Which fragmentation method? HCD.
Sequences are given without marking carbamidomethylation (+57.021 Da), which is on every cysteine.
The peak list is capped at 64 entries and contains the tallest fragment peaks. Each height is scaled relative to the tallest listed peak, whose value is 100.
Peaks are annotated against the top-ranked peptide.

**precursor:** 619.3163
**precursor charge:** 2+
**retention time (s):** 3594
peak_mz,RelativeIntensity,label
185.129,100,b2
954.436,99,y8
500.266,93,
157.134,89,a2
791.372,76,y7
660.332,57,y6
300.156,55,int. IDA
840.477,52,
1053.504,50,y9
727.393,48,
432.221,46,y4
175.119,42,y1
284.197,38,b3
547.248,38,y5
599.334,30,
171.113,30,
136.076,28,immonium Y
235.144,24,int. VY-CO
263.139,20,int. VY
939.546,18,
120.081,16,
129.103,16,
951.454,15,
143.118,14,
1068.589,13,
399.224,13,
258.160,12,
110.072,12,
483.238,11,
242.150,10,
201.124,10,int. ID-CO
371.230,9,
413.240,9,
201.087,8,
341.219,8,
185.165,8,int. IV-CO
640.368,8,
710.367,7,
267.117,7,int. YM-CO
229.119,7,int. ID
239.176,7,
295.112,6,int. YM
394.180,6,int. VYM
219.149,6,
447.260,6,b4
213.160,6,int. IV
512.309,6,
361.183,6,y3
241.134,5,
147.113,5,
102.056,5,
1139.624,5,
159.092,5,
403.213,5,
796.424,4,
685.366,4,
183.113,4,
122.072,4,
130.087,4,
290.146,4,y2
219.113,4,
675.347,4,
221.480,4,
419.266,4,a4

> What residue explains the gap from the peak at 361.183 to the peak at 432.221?
The gap is 71.038, which matches alanine (A), residue mass 71.037.

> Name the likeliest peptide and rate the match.
AIVYMIDAADR 99%

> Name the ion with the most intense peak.
m/z 185.129 represents b2, namely the first 2 residues (AI), charge 1+.

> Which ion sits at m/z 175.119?
That's y1 at m/z 175.119, in other words the last residue (R), charge 1+.

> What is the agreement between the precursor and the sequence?
By calculation the m/z is 619.3159, which means an error of +0.6 ppm.